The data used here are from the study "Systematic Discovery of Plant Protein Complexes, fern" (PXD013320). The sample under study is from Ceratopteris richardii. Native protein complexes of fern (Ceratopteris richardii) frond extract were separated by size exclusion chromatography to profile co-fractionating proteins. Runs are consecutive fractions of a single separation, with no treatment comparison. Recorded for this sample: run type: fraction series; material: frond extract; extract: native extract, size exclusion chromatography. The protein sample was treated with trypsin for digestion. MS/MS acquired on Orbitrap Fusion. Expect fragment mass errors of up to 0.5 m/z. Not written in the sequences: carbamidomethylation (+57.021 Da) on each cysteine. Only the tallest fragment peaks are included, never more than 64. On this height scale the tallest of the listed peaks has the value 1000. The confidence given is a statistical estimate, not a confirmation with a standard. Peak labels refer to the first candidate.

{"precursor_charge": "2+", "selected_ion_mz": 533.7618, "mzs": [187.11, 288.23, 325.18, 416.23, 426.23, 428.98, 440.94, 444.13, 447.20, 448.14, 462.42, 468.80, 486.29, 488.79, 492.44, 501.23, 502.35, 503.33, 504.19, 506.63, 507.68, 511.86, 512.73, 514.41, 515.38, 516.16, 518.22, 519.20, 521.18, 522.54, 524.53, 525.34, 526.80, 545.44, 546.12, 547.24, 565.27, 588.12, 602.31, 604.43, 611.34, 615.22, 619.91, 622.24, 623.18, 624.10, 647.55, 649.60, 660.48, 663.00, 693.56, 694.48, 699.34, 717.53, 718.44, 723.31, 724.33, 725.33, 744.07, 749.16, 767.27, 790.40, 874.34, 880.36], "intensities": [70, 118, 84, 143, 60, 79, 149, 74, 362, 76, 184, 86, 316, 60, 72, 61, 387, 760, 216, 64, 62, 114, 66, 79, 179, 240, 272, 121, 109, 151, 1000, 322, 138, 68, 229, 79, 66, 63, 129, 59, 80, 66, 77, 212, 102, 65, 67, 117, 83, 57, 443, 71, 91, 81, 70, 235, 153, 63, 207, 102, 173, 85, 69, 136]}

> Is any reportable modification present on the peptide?
No, none.

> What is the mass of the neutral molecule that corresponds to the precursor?
1065.509 Da = 2 × (m/z − 1.00728).

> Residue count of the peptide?
Its length is 9 residues.

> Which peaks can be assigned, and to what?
{"y2 +LR": 288.23, "y3 +Q": 416.23, "y4 +S": 503.33, "y5 +V": 602.31, "y6 +D": 717.53, "y7 +Y": 880.36, "y7 2+": 440.94, "b2 +EG": 187.11, "y6-H2O": 699.34, "b4-H2O": 447.20, "b5-H2O": 546.12, "b8-H2O": 874.34, "prec-H2O 2+": 524.53, "b4-H2O iso1": 448.14, "y4 iso1": 504.19, "b5-H2O iso1": 547.24}

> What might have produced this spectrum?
{"EGYDVSQLR": "99%"}

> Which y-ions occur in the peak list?
y2, y3, y4, y5, y6 and y7.

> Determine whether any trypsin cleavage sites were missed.
No.